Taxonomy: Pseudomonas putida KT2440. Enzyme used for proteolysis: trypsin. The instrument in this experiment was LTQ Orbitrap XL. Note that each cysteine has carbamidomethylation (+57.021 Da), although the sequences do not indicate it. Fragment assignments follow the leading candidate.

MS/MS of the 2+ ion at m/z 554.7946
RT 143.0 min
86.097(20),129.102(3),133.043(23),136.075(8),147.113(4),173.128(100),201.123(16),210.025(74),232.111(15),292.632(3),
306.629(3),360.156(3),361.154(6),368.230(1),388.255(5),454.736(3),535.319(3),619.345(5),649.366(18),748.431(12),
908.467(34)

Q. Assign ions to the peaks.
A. y1+ at 147.113, y4+ at 388.255, y5+ at 535.319, y6+ at 649.366, y7+ at 748.431, y8+ at 908.467, y8++ at 454.736, b2+ at 201.123, b3+ at 361.154, y1-H2O+ at 129.102, a2+ at 173.128, Imm-L/I at 86.097, Imm-C(cam) at 133.043

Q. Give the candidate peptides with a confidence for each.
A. SICVNFGLAK
Posterior probability: 99%

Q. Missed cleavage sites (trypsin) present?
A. It has none.